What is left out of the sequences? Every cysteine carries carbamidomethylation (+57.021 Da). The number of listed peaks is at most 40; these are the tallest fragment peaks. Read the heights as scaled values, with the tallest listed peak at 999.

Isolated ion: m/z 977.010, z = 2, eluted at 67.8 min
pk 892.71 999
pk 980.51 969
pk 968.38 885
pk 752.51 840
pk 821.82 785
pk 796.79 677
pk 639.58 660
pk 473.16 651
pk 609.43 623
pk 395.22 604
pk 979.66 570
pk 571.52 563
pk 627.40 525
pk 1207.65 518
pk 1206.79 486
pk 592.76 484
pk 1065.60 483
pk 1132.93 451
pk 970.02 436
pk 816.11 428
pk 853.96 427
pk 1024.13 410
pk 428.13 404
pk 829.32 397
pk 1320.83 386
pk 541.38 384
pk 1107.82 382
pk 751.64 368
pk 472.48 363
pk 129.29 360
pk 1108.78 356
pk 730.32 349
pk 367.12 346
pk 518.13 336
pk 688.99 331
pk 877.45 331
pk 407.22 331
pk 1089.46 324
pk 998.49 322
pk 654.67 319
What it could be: {"AVANDYIVKDIGLADYGR": "90%"}
Modified residues: none
Theoretical neutral mass: 1952.0003 Da
Backbone bonds with an ion: 5 of 17
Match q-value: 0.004
Source protein: Adenosylhomocysteinase (ahcY, A9VYP7)
Protein positions: 2-19
Species: Methylorubrum extorquens
Precursor neutral mass: 1952.005 Da
Order not fixed by the main ion series: A1-I7, D10-I11, G12-D15, Y16-R18
Identified fragments:
395.22 y3 +YGR
751.64 y7
979.66 y9 +DI
1107.82 y10 +K
1206.79 y11 +V
968.38 prec-18^2

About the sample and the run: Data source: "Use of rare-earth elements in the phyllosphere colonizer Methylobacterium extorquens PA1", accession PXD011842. Species: Methylorubrum extorquens PA1. Conditions of this sample: strain: PA1; material: bacterial cells. Protease for the digest: trypsin. Mass spectrometer: Orbitrap Fusion. Fragmentation method: HCD. Fragment m/z values are accurate only to about 0.5.